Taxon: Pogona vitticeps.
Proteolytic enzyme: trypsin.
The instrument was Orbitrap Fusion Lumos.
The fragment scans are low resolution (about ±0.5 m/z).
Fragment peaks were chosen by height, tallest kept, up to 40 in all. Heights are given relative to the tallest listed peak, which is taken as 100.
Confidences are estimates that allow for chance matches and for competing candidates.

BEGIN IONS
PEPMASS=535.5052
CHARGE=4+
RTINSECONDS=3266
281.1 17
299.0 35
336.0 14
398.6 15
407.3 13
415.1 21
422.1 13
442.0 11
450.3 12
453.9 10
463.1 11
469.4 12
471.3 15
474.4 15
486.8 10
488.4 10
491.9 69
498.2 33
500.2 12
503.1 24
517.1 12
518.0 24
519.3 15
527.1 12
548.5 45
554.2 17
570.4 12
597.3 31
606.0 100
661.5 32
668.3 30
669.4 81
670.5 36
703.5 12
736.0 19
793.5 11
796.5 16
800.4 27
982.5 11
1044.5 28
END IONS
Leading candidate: VVHAFDMEDLGEKAVYC(+57.02)R (0.99)
PTMs: carbamidomethylation on C17
Theoretical neutral mass: 2137.9925 Da
Precursor error: -0.4 ppm
Share of listed intensity explained: 52%
Cleavages seen: 11 of 17
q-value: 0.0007
Protein: CDGSH iron-sulfur domain-containing protein 1 (CISD1, A0A6J0SYN8)
Position in protein: 56-73
Organism: Pogona vitticeps
Order taken from the database: V1-A4, G11-E12, Y16-R18
Fragment ions: 606.0: y10^2 | 669.4: b6 | 548.5: y9^2 | 498.2: y3 | 661.5: y11-H2O^2 | 597.3: y4 | 668.3: y5 | 1044.5: b9 | 800.4: b7 | 736.0: y12^2 | 796.5: y6 | 407.3: b4 | 570.4: b10-H2O^2 | 793.5: y13^2 | 982.5: y8